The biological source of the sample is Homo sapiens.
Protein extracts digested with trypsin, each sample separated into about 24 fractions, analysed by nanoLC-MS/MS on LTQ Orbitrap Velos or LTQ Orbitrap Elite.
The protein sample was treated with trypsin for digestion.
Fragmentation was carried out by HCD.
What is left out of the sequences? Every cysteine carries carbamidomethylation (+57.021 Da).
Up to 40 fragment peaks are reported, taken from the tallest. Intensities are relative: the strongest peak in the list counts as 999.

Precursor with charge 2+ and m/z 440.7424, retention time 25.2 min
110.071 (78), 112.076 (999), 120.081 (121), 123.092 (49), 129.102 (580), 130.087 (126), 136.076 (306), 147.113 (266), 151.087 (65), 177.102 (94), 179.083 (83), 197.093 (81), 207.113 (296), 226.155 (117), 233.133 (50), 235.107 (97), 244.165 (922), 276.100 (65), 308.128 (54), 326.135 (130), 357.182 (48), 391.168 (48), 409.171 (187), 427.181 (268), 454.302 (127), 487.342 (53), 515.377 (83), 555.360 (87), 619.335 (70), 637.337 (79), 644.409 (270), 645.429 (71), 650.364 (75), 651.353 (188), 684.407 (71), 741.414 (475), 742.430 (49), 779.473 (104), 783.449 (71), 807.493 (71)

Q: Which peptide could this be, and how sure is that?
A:
1. [Acetyl]-PGETPLPK [0.99]

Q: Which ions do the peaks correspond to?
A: 112.076 = a1; 244.165 = y2; 129.102 = y1-H2O; 741.414 = y7; 427.181 = b4; 147.113 = y1; 409.171 = b4-H2O; 326.135 = b3; 454.302 = y4; 130.087 = y1-NH3; 226.155 = y2-H2O; 179.083 = b2-H2O; 197.093 = b2; 308.128 = b3-H2O

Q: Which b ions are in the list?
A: b2, b3 and b4.